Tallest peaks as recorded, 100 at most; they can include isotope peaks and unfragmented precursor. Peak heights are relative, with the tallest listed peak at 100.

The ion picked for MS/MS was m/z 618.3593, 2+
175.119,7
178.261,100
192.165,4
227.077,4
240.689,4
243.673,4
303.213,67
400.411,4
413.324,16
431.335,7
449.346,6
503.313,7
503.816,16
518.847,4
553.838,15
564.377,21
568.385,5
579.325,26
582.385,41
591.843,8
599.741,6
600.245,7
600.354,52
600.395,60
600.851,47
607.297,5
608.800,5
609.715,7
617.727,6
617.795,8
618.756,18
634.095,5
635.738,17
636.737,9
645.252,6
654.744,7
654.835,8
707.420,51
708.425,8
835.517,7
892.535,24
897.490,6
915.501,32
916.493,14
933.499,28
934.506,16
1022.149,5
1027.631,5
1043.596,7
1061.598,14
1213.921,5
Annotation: y1 +R 175.119; y2 +K 303.213; y4 +FE 579.325; y5 +K 707.420; y6 +K 835.517; y7 +G 892.535; y8^2+ +I 503.313; y9^2+ +T 553.838; b8 933.499; b9 +K 1061.598; b8-H2O 915.501; b9-H2O 1043.596; y5 13C 708.425; b8 13C 934.506
Potential peptides:
1) ETIGKKFEKR (confidence 0.99)
PTMs: none
Elemental formula: C55H94N16O16
Matched intensity: 36%
Cleavages seen: 8 of 9
Organism: Homo sapiens
Neutral mass: 1234.704 Da

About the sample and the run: Organism: Homo sapiens. Sample details: material: brain tumor tissue; clinical group: medulloblastoma; extract: HLA class I immunoprecipitation (W6/32). No protease digestion was performed before the peptides were measured. The instrument in this experiment was Orbitrap Fusion Lumos; ions were fragmented by CID.